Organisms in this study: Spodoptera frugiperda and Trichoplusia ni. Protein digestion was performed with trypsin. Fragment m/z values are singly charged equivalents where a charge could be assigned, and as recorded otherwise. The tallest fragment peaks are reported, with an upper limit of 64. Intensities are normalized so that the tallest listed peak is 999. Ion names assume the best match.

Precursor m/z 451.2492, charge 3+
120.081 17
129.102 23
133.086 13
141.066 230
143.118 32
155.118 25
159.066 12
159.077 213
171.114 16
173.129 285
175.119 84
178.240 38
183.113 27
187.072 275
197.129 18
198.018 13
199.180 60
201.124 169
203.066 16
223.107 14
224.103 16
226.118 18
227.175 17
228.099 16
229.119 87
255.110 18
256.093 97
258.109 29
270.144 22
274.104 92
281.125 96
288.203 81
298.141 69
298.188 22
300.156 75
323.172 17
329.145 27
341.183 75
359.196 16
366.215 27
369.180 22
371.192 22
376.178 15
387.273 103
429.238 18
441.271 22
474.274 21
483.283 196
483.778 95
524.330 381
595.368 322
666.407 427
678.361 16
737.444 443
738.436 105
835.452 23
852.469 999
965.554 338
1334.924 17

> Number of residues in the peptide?
It contains 13 residues.

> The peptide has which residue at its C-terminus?
Arginine, i.e. R.

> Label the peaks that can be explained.
175.119 is y1 +R; 288.203 is y2 +L; 387.273 is y3 +V; 524.330 is y4 +H; 595.368 is y5 +A; 298.188 is y5^2+; 666.407 is y6 +A; 737.444 is y7 +A; 852.469 is y8 +D; 965.554 is y9 +L; 483.283 is y9^2+; 187.072 is b2 +AD; 274.104 is b3 +S; 835.452 is y8-17; 474.274 is y9-18^2+; 256.093 is b3-18; 369.180 is b4-18; 159.077 is a2; 173.129 is int(SL-28); 183.113 is int(SL-18); 199.180 is int(LL-28); 201.124 is int(SL); 203.066 is int(DS); 227.175 is int(LL); 229.119 is int(LD); 258.109 is int(DAA); 300.156 is int(LDA); 329.145 is int(DAAA); 371.192 is int(LDAA); 429.238 is int(DSLL)

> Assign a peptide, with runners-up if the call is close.
ADSLLDAAAHVLR
Confidence: near certain, 99%
Runners-up: none